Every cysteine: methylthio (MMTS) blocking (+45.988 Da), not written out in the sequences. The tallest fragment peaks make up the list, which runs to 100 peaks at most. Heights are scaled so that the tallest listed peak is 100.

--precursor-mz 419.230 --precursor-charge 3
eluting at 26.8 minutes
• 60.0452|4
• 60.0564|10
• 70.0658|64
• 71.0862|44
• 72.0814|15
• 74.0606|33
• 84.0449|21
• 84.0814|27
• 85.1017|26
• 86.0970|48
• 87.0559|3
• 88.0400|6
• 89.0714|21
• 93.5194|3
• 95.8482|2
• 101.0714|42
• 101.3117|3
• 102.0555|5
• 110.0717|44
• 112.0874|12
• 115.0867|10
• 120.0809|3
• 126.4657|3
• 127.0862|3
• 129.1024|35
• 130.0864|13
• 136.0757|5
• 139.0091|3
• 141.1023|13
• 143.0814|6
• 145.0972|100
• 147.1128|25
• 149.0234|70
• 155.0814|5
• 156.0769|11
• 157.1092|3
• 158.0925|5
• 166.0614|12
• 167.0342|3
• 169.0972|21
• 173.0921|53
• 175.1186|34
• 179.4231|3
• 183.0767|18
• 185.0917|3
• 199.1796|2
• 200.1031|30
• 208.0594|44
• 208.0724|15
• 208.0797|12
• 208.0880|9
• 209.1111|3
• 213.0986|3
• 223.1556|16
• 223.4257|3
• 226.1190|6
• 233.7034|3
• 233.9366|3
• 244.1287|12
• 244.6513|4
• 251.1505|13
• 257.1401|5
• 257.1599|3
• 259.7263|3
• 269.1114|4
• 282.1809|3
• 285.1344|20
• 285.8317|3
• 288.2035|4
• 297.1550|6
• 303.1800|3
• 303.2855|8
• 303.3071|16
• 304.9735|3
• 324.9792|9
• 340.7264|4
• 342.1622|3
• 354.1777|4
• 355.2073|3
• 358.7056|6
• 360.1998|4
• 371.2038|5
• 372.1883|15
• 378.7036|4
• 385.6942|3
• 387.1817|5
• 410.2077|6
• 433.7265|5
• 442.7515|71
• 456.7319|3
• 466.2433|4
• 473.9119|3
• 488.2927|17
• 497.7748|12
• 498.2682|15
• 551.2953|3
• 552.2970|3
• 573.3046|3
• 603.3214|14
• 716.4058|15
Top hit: TAAQPALDANRK
Chance of being right: 99%
Modified residues: none
Calculated mass: 1254.6680 Da
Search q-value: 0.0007
Protein's organism: Mus musculus
Measured neutral mass: 1254.668 Da
Residues whose order the peaks leave open: T1-A2, P5-A6, A9-R11
Annotated peaks:
147.1128: y1 +K
74.0606: y1++
488.2927: y4 +ANR
244.6513: y4++
603.3214: y5 +D
716.4058: y6 +L
358.7056: y6++
442.7515: y8++ +PA
173.0921: b2 +TA
244.1287: b3 +A
372.1883: b4 +Q
129.1024: y1-H2O
130.0864: y1-NH3
497.7748: y9-H2O++
498.2682: y9-NH3++
155.0814: b2-H2O
226.1190: b3-H2O
354.1777: b4-H2O
145.0972: a2
282.1809: internal PAL
297.1550: internal AQP
70.0658: imm P
84.0449: imm Q-NH3
84.0814: imm K-NH3
86.0970: imm L/I
87.0559: imm N
88.0400: imm D
101.0714: imm Q
112.0874: imm R-NH3

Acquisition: The sample analysed here came from Mus musculus. The study asks how Fgf/Erk signalling inhibition in mouse trophoblast stem cells turns the repressor Erf into a partner of the NCoR1/2 co-repressor complex to drive differentiation. Flag-tagged Erf or Tbl1x was pulled down from nuclear extracts of PD0325901-treated cells and interactors were identified by mass spectrometry. These two runs are Tbl1x-3xFlag pull-downs after PD treatment. Sample details: strain: TSGFP trophoblast stem cell line; material: trophoblast stem cells; genotype: Tbl1x-3xFlag overexpression; treatment: PD0325901; dose: 3 µM; extract: anti-FLAG co-immunoprecipitation of nuclear extract, on-bead digest; method: Q Exactive HF. Peptides were generated by digestion with trypsin. Spectra were acquired by HCD fragmentation.